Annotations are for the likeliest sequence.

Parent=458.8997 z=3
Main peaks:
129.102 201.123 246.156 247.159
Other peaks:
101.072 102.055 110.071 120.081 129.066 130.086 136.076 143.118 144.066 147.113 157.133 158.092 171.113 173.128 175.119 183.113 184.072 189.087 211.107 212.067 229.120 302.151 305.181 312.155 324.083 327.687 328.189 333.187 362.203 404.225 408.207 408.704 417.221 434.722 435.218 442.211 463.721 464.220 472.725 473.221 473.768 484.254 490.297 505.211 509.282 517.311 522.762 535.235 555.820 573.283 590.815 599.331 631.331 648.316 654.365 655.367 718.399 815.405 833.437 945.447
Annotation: 147.113: y1 +K; 362.203: y3 +SQ; 490.297: y4 +K; 833.437: y7 +DDL; 417.221: y7 2+; 473.768: y8 2+ +L; 509.282: y9 2+ +A; 129.102: y1-H2O; 130.086: y1-NH3; 408.704: y7-NH3 2+; 212.067: b2-NH3; 101.072: imm Q; 102.055: imm E
Ranked matches:
1. NNEALDDLKSQK 90%
Chemical formula: C56H95N17O23
Theoretical neutral mass: 1373.6787 Da
Error: -1.0 ppm
Matched intensity: 17%
Protein: Endoplasmic reticulum junction formation protein lunapark (Lnpk, Q7TQ95)
Measured neutral mass: 1373.677 Da
Order taken from the database: N1-E3, D6-L8, S10-Q11
Further peaks fit a co-eluting peptide: EVTVEC[+57.0215]HIAGTR, charge 3, m/z 457.89; its peaks: 175.119: y1; 229.120: b2; 333.187: y3; 404.225: y4; 517.311: y5; 654.365: y6

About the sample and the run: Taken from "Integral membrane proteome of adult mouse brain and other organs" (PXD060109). In terms of species, the sample is from Mus musculus. Sample conditions: genotype: wild type; material: skeletal muscle; extract: integral membrane fraction (carbonate-extracted); time: adult. The protein sample was treated with trypsin for digestion.